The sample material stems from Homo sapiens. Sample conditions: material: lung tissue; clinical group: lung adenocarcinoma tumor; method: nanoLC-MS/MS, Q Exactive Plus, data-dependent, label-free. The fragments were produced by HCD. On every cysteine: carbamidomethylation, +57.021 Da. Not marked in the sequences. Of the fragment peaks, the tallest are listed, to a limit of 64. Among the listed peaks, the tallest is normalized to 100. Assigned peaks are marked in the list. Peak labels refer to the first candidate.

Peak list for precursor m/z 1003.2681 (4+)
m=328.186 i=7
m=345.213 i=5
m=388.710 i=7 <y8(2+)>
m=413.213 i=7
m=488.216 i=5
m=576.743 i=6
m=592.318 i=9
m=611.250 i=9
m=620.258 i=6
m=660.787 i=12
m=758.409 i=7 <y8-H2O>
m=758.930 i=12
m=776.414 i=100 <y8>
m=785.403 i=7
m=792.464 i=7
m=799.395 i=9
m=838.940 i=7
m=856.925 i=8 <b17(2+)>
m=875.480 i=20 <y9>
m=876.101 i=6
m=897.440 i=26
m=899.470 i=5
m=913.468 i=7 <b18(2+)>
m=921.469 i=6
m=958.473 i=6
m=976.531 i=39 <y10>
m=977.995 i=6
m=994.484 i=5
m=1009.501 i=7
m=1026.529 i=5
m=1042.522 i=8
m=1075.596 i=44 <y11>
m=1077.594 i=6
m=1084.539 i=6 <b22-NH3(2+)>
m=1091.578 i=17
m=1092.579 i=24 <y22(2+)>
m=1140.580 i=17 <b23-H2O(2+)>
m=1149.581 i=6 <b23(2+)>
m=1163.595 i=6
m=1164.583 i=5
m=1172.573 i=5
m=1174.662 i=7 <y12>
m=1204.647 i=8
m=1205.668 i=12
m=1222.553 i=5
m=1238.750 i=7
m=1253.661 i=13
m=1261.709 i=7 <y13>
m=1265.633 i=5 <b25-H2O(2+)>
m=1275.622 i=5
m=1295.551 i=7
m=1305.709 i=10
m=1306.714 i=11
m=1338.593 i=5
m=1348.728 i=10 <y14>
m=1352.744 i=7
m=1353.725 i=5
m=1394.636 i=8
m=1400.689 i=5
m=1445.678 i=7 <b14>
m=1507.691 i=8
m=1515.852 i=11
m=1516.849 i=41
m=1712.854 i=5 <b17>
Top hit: SWNSGALTSGVHTFPAVLQSSGLYSLSSVVTVPSSSLGTK via the M+1 peak
Match confidence: 90%
Molecular formula: C178H282N46O59
Theoretical neutral mass: 4008.0480 Da
Intensity explained: 45%
Cleavages seen: 11 of 39
Taxon: Homo sapiens
Neutral mass: 4009.043 Da (M+1 peak)
Order taken from the database: S1-F14, P15-V17, Q19-L23, Y24-L26, P33-K40